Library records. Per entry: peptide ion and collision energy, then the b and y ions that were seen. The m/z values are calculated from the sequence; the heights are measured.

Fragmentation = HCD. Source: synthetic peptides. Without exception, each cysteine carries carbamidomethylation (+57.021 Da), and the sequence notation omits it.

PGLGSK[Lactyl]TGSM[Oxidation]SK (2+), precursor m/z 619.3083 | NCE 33
-----
147.113 <16> y1,
155.081 <100> b2,
234.145 <20> y2,
268.166 <36> b3,
325.187 <16> b4,
381.180 <10> y3,
412.219 <6> b5,
413.702 <3> y7(2+),
429.222 <2> b9(2+),
457.218 <3> y8(2+),
468.212 <8> y4,
485.729 <4> y9(2+),
525.234 <29> y5,
542.271 <7> y10(2+),
570.782 <2> y11(2+),
612.335 <7> b6,
626.281 <50> y6,
713.383 <5> b7,
826.398 <22> y7,
857.436 <3> b9,
913.430 <21> y8,
970.451 <73> y9,
1083.535 <20> y10,
1140.557 <46> y11
-----

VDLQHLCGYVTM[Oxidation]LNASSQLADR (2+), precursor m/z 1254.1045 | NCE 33
-----
175.119 <100> y1,
361.183 <32> y3,
593.304 <74> b5,
706.388 <69> b6,
776.390 <35> y7,
923.440 <42> b8,
1074.554 <39> y10,
1421.705 <34> y13
-----

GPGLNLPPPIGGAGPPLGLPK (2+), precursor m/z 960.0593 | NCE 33
-----
147.113 <7> y1,
155.081 <5> b2,
212.103 <7> b3,
244.166 <20> y2,
325.187 <6> b4,
414.271 <2> y4,
439.230 <7> b5,
552.314 <14> b6,
587.353 <4> y13(2+),
635.880 <15> y14(2+),
649.367 <4> b7,
684.406 <22> y15(2+),
721.461 <8> y7,
778.482 <7> y8,
906.541 <3> y10,
963.562 <11> y11,
1076.646 <2> y12,
1173.699 <18> y13,
1198.658 <4> b14,
1270.752 <34> y14,
1367.805 <100> y15,
1480.889 <4> y16,
1675.953 <2> b19
-----

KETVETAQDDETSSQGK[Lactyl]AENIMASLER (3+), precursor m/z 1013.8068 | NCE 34
-----
175.119 <76> y1,
258.145 <28> b2,
288.161 <15> y5(2+),
304.162 <12> y2,
359.193 <8> b3,
417.246 <14> y3,
458.261 <11> b4,
504.278 <61> y4,
575.315 <57> y5,
587.304 <17> b5,
688.351 <14> b6,
706.355 <73> y6,
759.388 <22> b7,
819.439 <26> y7,
887.447 <14> b8,
933.482 <63> y8,
1002.474 <12> b9,
1062.525 <82> y9,
1117.501 <18> b10,
1133.562 <100> y10,
1246.543 <21> b11,
1333.678 <22> y11,
1347.591 <15> b12,
1390.699 <74> y12,
1649.714 <10> b15,
1706.735 <13> b16
-----

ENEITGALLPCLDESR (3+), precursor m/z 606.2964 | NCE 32
-----
175.119 <27> y1,
244.093 <5> b2,
262.151 <21> y2,
373.135 <9> b3,
390.171 <14> y6(2+),
391.194 <5> y3,
438.698 <47> y7(2+),
486.219 <19> b4,
495.240 <12> y8(2+),
506.221 <15> y4,
587.267 <6> b5,
619.305 <13> y5,
715.326 <11> b7,
779.335 <9> y6,
828.410 <21> b8,
876.388 <100> y7,
941.494 <1> b9,
989.472 <3> y8,
1173.593 <5> y10
-----

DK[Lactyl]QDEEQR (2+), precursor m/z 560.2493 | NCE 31
-----
175.119 <27> y1,
281.135 <1> y4(2+),
303.178 <27> y2,
316.150 <48> b2,
402.678 <1> y6(2+),
432.220 <17> y3,
444.209 <8> b3,
502.736 <7> y7(2+),
559.236 <2> b4,
561.263 <37> y4,
676.290 <68> y5,
688.278 <1> b5,
804.348 <100> y6,
817.321 <1> b6,
945.380 <1> b7,
1004.464 <1> y7
-----

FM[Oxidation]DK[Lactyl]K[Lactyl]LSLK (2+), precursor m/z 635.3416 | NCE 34
-----
147.113 <44> y1,
260.197 <18> y2,
295.111 <16> b2,
347.229 <42> y3,
410.138 <7> b3,
430.776 <4> y6(2+),
460.313 <26> y4,
462.231 <1> b6(2+),
561.807 <8> y8(2+),
610.254 <7> b4,
660.429 <31> y5,
810.370 <6> b5,
860.545 <26> y6,
975.572 <100> y7,
1010.486 <2> b7,
1122.608 <12> y8
-----

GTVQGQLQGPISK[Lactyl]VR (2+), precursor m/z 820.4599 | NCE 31
-----
159.076 <10> b2,
175.119 <58> y1,
258.145 <7> b3,
274.187 <14> y2,
386.203 <16> b4,
443.225 <2> b5,
474.303 <16> y3,
535.322 <1> y9(2+),
561.336 <45> y4,
571.283 <10> b6,
683.870 <4> b13(2+),
684.367 <8> b7,
691.891 <7> y12(2+),
771.472 <39> y6,
812.426 <13> b8,
828.494 <100> y7,
869.448 <63> b9,
956.552 <73> y8,
966.500 <4> b10,
1069.636 <49> y9,
1166.616 <1> b12,
1197.695 <3> y10,
1254.716 <32> y11,
1382.775 <16> y12
-----

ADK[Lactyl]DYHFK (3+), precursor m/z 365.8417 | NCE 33
-----
147.113 <72> y1,
187.071 <14> b2,
216.124 <12> y3(2+),
294.181 <100> y2,
297.655 <11> y4(2+),
355.169 <4> y5(2+),
387.187 <9> b3,
431.240 <69> y3,
455.227 <13> y6(2+),
502.214 <4> b4,
594.303 <36> y4,
709.330 <65> y5,
909.446 <5> y6
-----

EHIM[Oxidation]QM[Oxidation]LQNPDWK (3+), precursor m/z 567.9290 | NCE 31
-----
147.113 <75> y1,
267.109 <32> b2,
273.140 <47> y4(2+),
328.147 <32> b5(2+),
330.161 <16> y5(2+),
333.192 <100> y2,
380.193 <18> b3,
401.665 <35> b6(2+),
448.219 <10> y3,
545.272 <68> y4,
655.287 <42> b5,
659.315 <57> y5,
685.297 <3> b11(2+),
900.457 <38> y7,
1043.465 <8> b8
-----

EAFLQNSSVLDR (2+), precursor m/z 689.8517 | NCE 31
-----
175.119 <76> y1,
201.087 <80> b2,
290.146 <18> y2,
348.155 <59> b3,
403.230 <23> y3,
459.736 <1> y8(2+),
461.239 <12> b4,
502.298 <11> y4,
516.278 <7> y9(2+),
589.298 <2> b5,
589.330 <18> y5,
589.812 <1> y10(2+),
676.362 <44> y6,
703.341 <3> b6,
790.405 <100> y7,
918.464 <87> y8,
1031.548 <51> y9,
1178.616 <8> y10,
1204.584 <1> b11
-----

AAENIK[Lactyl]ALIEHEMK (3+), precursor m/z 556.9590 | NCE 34
-----
143.081 <65> b2,
147.113 <21> y1,
272.124 <9> b3,
272.631 <2> y4(2+),
278.153 <19> y2,
337.152 <2> y5(2+),
386.167 <10> b4,
393.694 <7> y6(2+),
407.196 <12> y3,
450.236 <6> y7(2+),
485.755 <12> y8(2+),
499.251 <9> b5,
544.255 <43> y4,
585.813 <34> y9(2+),
642.355 <15> y10(2+),
673.297 <50> y5,
699.367 <16> b6,
699.376 <16> y11(2+),
763.898 <6> y12(2+),
770.404 <4> b7,
786.381 <54> y6,
799.416 <3> y13(2+),
899.466 <59> y7,
970.503 <100> y8,
1170.619 <60> y9,
1283.703 <6> y10
-----

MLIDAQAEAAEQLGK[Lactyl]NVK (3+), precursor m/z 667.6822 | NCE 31
-----
147.113 <34> y1,
245.132 <43> b2,
246.181 <9> y2,
309.184 <3> y5(2+),
358.216 <3> b3,
360.224 <29> y3,
365.727 <10> y6(2+),
429.756 <5> y7(2+),
473.243 <12> b4,
544.280 <5> b5,
560.340 <31> y4,
617.362 <100> y5,
672.339 <16> b6,
730.446 <49> y6,
743.376 <18> b7,
821.411 <5> b15(2+),
822.415 <1> y15(2+),
858.504 <20> y7,
872.418 <11> b8,
927.967 <1> b17(2+),
935.499 <3> y17(2+),
943.455 <13> b9,
987.547 <29> y8,
1014.492 <10> b10,
1058.584 <26> y9,
1129.621 <13> y10,
1143.535 <2> b11,
1258.664 <7> y11,
1329.701 <7> y12,
1441.699 <1> b14
-----